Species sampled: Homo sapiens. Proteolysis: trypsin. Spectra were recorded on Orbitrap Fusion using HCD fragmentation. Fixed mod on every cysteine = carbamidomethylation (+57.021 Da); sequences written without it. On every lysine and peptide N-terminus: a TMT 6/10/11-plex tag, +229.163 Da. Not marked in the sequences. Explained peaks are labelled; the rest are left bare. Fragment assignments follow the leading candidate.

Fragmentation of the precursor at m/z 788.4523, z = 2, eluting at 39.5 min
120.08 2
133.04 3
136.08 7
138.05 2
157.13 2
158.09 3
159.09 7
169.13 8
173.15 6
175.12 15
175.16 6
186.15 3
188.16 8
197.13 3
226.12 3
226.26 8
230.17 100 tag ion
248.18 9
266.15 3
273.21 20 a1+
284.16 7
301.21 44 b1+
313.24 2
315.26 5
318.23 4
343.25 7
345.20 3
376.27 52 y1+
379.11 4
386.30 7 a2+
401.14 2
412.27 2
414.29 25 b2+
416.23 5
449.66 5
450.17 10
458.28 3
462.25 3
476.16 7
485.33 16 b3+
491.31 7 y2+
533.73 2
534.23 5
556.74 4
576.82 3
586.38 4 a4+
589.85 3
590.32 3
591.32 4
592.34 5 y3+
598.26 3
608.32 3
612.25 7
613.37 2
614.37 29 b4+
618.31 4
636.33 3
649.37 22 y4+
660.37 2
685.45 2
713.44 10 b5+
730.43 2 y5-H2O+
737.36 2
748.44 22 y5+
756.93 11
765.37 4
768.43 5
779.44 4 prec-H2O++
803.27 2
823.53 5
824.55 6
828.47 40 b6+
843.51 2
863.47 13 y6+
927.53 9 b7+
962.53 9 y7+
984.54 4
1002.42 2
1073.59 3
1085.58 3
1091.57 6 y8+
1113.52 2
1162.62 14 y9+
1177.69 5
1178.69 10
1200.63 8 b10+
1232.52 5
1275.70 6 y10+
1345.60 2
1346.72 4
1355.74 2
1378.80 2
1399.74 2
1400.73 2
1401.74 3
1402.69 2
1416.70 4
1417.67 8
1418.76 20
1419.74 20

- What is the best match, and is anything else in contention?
  - AIAEVDVGTDK [99%]

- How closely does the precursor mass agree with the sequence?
  Theoretical m/z = 788.4533, thus error = -1.3 ppm.

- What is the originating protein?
  DNA-directed RNA polymerase II subunit GRINL1A (POLR2M, P0CAP2), residues 88 to 98.